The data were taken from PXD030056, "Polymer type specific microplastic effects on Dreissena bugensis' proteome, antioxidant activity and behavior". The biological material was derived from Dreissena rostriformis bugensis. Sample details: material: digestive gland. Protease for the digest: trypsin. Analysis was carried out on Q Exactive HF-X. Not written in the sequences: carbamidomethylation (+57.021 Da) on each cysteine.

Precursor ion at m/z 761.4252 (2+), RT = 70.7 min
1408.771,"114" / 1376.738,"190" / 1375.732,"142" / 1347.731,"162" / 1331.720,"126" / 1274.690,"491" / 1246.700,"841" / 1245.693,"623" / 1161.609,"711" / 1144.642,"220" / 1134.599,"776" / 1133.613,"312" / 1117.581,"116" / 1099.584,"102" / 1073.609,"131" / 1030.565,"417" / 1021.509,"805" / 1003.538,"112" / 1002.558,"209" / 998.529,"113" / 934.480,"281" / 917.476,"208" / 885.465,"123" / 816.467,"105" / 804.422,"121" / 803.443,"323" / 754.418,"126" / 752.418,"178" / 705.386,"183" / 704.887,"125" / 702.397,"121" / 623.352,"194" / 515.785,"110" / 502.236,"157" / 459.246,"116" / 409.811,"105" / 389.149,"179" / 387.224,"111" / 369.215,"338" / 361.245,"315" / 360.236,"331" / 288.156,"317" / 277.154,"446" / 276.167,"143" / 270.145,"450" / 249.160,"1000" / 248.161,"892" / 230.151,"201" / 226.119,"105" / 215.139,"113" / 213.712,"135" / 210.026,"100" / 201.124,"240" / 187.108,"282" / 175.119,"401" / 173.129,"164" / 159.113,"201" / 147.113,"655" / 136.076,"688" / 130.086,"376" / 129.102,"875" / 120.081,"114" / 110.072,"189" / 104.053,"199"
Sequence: IYTATRPNLMLTK
Match confidence: 99%
Molecular formula: C68H116N18O19S; Calculated monoisotopic mass: 1520.8385 Da; Share of listed intensity explained: 62%; Bonds covered: 11 of 12; Source protein: Succinate--CoA ligase [ADP/GDP-forming] subunit alpha, mitochondrial (DPMN_165369, A0A9D4IWB7); Residues the ladder does not order: T5-R6
Assigned peaks:
1408.771,"114" (y12) / 1376.738,"190" (b12 iso1) / 1375.732,"142" (b12) / 1347.731,"162" (none) / 1331.720,"126" (none) / 1274.690,"491" (b11) / 1246.700,"841" (a11) / 1245.693,"623" (y11) / 1161.609,"711" (b10) / 1144.642,"220" (y10) / 1134.599,"776" (none) / 1133.613,"312" (a10) / 1117.581,"116" (none) / 1099.584,"102" (none) / 1073.609,"131" (y9) / 1030.565,"417" (b9) / 1021.509,"805" (none) / 1003.538,"112" (none) / 1002.558,"209" (none) / 998.529,"113" (none) / 934.480,"281" (none) / 917.476,"208" (b8) / 885.465,"123" (none) / 816.467,"105" (y7) / 804.422,"121" (none) / 803.443,"323" (b7) / 754.418,"126" (none) / 752.418,"178" (precursor-H2O++) / 705.386,"183" (y12++ iso1) / 704.887,"125" (y12++) / 702.397,"121" (y6-NH3) / 623.352,"194" (y11++) / 515.785,"110" (b9++) / 502.236,"157" (none) / 459.246,"116" (b8++) / 409.811,"105" (none) / 389.149,"179" (none) / 387.224,"111" (none) / 369.215,"338" (none) / 361.245,"315" (y3) / 360.236,"331" (none) / 288.156,"317" (none) / 277.154,"446" (b2) / 276.167,"143" (none) / 270.145,"450" (none) / 249.160,"1000" (a2) / 248.161,"892" (y2) / 230.151,"201" (y2-H2O) / 226.119,"105" (none) / 215.139,"113" (LT internal) / 213.712,"135" (none) / 210.026,"100" (none) / 201.124,"240" (none) / 187.108,"282" (none) / 175.119,"401" (none) / 173.129,"164" (none) / 159.113,"201" (none) / 147.113,"655" (y1) / 136.076,"688" (Y immonium) / 130.086,"376" (y1-NH3) / 129.102,"875" (y1-H2O) / 120.081,"114" (none) / 110.072,"189" (none) / 104.053,"199" (M immonium)